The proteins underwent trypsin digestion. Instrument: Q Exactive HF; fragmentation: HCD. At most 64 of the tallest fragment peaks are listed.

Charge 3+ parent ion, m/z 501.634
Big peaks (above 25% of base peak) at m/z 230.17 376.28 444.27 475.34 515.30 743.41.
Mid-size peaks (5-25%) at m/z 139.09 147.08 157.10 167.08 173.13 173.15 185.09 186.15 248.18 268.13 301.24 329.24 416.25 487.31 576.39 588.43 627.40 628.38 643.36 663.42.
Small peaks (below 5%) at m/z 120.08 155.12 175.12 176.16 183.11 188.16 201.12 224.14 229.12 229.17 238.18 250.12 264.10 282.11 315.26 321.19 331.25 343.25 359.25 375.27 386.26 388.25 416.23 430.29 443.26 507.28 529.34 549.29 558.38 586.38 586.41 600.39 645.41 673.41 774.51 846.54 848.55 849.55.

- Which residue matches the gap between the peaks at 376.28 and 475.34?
  The gap is 99.06, which matches valine (V), residue mass 99.07.

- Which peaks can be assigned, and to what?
  376.28 (y1 +K[TMT6plex]), 475.34 (y2 +V), 238.18 (y2^2), 576.39 (y3 +T), 663.42 (y4 +S), 329.24 (b1 +[TMT6plex]-V), 444.27 (b2 +D), 515.30 (b3 +A), 628.38 (b4 +L), 743.41 (b5 +D), 359.25 (y1-NH3), 558.38 (y3-H2O), 645.41 (y4-H2O), 301.24 (a1), 487.31 (a3), 600.39 (a4), 157.10 (int. PS-CO), 167.08 (int. PS-H2O), 173.13 (int. TV-CO), 183.11 (int. TV-H2O), 185.09 (int. PS), 201.12 (int. TV), 229.12 (int. LD), 230.17 (tag ion)

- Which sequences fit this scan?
  [TMT6plex]-VDALDPSTVK[TMT6plex] (confidence 99%)